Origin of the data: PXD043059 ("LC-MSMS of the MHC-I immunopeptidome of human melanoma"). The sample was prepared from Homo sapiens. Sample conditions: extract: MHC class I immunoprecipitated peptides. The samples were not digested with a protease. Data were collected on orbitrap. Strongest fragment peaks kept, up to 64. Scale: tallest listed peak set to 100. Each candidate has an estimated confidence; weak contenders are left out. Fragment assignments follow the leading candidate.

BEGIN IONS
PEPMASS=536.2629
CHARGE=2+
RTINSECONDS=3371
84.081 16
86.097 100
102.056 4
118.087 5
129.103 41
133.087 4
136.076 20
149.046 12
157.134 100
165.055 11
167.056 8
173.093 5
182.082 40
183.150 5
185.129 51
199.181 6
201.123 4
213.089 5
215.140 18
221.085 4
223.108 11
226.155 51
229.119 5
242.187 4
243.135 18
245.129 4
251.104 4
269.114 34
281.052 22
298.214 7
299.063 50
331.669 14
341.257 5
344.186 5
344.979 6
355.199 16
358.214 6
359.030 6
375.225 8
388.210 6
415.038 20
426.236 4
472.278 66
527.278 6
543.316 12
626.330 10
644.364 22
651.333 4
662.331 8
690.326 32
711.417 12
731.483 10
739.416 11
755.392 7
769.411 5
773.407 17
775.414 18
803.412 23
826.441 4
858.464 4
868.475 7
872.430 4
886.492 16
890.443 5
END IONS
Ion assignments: 182.082 y1, 269.114 y2, 690.326 b6, 803.412 b7, 890.443 b8, 251.104 y2-H2O, 626.330 b6-CH4SO, 739.416 b7-CH4SO, 826.441 b8-CH4SO, 872.430 b8-H2O, 662.331 a6, 775.414 a7, 86.097 imm(L/I), 136.076 imm(Y)
Best candidate: TM(ox)DRGLISY (confidence 90%)
Mass error: +4.3 ppm
Explained intensity: 29%
Protein match: Furin (FURIN, P09958)
Position in protein: 751-759
Measured neutral mass: 1070.511 Da
Residues the ladder does not order: T1-L6
Probably co-isolated: AILETAPKEV, charge 2, m/z 535.81; its peaks: 118.087 y1, 185.129 b2, 298.214 b3, 375.225 y3, 472.278 y4, 543.316 y5, 644.364 y6, 773.407 y7, 886.492 y8